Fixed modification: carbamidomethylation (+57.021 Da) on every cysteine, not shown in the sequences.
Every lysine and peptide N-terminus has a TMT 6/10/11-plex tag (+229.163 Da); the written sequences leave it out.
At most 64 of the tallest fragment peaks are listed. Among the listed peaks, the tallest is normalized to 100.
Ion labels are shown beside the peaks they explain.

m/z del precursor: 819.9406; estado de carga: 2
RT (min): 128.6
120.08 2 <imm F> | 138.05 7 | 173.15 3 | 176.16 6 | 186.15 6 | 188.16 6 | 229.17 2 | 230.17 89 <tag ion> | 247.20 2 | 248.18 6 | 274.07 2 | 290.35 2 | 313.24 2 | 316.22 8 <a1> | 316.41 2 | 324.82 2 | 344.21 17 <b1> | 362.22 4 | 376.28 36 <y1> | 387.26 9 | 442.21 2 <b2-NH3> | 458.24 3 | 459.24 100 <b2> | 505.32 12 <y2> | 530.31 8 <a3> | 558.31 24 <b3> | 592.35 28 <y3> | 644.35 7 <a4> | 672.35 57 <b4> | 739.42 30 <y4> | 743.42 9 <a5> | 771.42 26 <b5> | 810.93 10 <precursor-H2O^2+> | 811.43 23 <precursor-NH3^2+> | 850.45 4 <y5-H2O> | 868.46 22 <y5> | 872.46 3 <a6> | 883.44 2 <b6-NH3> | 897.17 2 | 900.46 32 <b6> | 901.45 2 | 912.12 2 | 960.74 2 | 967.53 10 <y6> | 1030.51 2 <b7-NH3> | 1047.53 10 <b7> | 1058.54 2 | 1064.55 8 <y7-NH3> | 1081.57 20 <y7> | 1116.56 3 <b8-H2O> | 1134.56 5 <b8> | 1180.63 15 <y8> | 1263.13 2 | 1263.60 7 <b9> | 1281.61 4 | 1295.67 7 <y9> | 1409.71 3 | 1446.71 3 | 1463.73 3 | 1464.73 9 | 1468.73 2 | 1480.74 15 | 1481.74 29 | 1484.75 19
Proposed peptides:
1. NDVNVEFSEK - 0.99
Modifications: only the fixed ones
Theoretical neutral mass: 1637.8666 Da
Error: +0.0 ppm
Share of listed intensity explained: 80%
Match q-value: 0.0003
Taxon: Homo sapiens
Neutral mass: 1637.867 Da

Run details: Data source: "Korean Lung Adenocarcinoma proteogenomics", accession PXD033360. Organism of origin: Homo sapiens. Experimental condition: material: lung tissue; clinical group: never-smoker lung adenocarcinoma without EGFR or ALK alteration; extract: tryptic peptides, high-pH reversed-phase fraction, global proteome; fraction: 22. Enzymatic digestion was performed using trypsin. Setup: Q Exactive, HCD.